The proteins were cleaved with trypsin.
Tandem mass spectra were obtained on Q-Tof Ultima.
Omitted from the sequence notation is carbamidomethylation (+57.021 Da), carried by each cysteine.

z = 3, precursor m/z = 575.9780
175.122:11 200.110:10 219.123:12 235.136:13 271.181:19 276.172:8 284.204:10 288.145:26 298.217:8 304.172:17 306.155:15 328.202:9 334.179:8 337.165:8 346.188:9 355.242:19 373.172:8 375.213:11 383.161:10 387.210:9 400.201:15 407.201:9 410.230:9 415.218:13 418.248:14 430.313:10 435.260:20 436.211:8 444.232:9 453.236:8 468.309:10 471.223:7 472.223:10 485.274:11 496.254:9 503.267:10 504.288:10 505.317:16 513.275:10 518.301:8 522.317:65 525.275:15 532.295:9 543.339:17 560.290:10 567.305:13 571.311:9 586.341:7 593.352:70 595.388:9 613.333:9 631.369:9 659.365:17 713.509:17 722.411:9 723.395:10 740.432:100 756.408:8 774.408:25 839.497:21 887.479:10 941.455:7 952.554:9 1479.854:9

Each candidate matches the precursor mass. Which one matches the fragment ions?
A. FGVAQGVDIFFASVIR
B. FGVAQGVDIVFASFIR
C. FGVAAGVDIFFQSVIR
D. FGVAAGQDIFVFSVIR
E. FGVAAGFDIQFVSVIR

Answer: B

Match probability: 0.99
Explained peaks: 740.432 (y6), 593.352 (y5), 522.317 (y4), 288.145 (int. FAS-H2O), 774.408 (b8), 839.497 (y7), 271.181 (y2-NH3), 659.365 (b7), 304.172 (b3), 306.155 (int. FAS), 418.248 (y3-NH3), 485.274 (b5-H2O), 175.122 (y1), 375.213 (b4), 723.395 (y6-NH3), 503.267 (b5), 200.110 (int. AQ), 887.479 (b9), 560.290 (b6), 504.288 (y4-H2O), 952.554 (y8), 722.411 (y6-H2O), 631.369 (a7), 532.295 (a6), 756.408 (b8-H2O), 276.172 (a3)